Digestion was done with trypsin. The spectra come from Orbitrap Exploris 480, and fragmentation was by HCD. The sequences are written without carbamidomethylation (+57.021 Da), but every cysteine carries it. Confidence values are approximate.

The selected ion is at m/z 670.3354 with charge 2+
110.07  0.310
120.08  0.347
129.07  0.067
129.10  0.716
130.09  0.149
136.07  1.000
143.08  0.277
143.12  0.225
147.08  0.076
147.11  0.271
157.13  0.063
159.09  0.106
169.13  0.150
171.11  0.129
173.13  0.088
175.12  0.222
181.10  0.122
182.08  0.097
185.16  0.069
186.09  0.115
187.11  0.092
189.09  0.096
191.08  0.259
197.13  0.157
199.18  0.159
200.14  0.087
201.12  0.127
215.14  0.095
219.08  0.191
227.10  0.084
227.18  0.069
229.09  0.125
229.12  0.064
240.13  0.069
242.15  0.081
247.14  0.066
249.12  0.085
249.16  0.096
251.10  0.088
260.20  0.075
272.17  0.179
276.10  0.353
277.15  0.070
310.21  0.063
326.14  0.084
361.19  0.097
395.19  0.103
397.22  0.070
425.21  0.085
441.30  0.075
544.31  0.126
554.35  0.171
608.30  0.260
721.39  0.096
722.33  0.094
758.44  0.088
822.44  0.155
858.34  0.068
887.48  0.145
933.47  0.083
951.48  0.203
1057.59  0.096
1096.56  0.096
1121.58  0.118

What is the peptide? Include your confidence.
SMGIETLGGVM[Oxidation]TK
Match probability: 99%

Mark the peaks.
{"y1": 147.11, "y3": 395.19, "y6": 608.30, "y7": 721.39, "y7^2": 361.19, "y8": 822.44, "y9": 951.48, "y11": 1121.58, "b2": 219.08, "b3": 276.10, "y1-H2O": 129.10, "y1-NH3": 130.09, "y6-CH4SO": 544.31, "y8-CH4SO": 758.44, "y9-CH4SO": 887.48, "y9-H2O": 933.47, "y11-CH4SO": 1057.59, "a2": 191.08}

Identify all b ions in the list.
b2 and b3.

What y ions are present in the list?
y1, y3, y6, y7, y8, y9 and y11.

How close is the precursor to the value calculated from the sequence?
The expected m/z is 670.3334, making the error +2.9 ppm.

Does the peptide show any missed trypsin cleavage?
The peptide contains none.